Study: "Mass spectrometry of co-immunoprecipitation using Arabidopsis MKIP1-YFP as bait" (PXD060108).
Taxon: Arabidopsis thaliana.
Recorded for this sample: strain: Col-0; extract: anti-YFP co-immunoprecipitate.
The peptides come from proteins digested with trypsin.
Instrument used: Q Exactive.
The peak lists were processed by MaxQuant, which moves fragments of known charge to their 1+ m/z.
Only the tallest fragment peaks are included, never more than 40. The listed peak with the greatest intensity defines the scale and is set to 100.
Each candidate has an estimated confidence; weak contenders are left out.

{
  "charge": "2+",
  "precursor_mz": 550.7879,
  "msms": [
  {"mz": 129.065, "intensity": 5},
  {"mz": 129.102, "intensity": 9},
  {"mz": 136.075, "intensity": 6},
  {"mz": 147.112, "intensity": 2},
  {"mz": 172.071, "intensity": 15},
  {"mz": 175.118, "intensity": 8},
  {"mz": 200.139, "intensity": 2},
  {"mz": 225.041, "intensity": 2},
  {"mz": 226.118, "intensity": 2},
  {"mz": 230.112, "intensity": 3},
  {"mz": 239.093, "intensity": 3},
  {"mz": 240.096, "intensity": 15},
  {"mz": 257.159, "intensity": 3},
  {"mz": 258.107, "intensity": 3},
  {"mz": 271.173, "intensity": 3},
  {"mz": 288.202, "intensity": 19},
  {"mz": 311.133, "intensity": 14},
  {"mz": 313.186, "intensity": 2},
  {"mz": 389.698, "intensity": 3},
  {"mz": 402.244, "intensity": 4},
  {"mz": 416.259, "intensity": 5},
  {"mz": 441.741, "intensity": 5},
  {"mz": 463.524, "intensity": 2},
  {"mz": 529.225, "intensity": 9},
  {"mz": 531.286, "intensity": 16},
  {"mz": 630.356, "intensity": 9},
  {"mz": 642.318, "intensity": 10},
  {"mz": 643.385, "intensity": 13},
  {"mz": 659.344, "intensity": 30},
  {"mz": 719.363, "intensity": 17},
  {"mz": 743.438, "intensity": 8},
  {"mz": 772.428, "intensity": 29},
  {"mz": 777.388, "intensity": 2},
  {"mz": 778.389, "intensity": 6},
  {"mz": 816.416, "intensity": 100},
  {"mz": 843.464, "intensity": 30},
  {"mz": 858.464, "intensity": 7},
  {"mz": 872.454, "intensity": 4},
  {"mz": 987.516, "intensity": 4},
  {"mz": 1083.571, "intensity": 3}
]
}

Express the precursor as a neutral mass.
The value is 1099.561 Da, the product of (m/z − 1.00728) and 2.

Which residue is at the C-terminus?
It is arginine (R).

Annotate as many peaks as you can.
{"175.118": "y1", "230.112": "a2", "240.096": "b2-H2O", "258.107": "b2", "271.173": "y2-NH3", "288.202": "y2", "311.133": "b3-H2O", "313.186": "QAL internal", "416.259": "y3", "531.286": "y4", "642.318": "y5-NH3", "659.344": "y5", "772.428": "y6", "843.464": "y7"}

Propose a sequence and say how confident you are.
* EQALQDQLR, almost certain, 99%

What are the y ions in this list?
y1, y2, y3, y4, y5, y6 and y7.

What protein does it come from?
Protein CASP (CASP, Q9LS42), residues 212 to 220; the same sequence is also encoded elsewhere (other genes: 2).

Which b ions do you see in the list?
b2.

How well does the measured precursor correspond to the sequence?
The m/z should be 550.7884 in theory, so the error is -0.9 ppm.